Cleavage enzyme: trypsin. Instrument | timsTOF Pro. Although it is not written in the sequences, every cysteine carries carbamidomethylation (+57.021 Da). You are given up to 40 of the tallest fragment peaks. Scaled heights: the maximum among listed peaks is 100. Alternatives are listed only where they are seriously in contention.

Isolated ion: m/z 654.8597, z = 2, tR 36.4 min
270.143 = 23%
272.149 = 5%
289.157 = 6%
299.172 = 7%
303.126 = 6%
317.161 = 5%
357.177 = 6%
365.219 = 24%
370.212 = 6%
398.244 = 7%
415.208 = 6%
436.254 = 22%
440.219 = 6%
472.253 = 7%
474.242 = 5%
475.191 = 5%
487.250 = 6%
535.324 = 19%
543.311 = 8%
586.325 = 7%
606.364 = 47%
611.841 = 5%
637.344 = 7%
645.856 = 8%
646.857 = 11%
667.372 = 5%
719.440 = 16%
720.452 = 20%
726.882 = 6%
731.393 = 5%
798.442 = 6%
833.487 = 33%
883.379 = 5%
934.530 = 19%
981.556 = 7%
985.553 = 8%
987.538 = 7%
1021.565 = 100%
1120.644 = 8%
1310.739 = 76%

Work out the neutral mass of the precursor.
Neutral mass = 2 × (m/z − 1.00728) = 1307.705 Da.

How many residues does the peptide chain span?
Length: 13 residues.

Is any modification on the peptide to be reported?
No, nothing to report.

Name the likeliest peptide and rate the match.
* STVSTNLAVAFAK (confidence 99%)

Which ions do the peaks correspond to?
270.143 (b3-H2O), 299.172 (NLA internal), 357.177 (b4-H2O), 365.219 (y3), 436.254 (y4), 535.324 (y5), 606.364 (y6), 645.856 (precursor-H2O²⁺), 719.440 (y7), 833.487 (y8), 934.530 (y9), 1021.565 (y10), 1120.644 (y11)

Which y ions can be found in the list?
y3, y4, y5, y6, y7, y8, y9, y10 and y11.

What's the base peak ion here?
The peak at m/z 1021.565 belongs to y10, i.e. the last 10 residues (STNLAVAFAK), charge 1+.

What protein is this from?
Iron-sulfur cluster carrier protein (CCNA_02180, A0A0H3CBE0), residues 131 to 143.

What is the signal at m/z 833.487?
Ion: y8. m/z: 833.487. Corresponds to the last 8 residues (NLAVAFAK), charge 1+.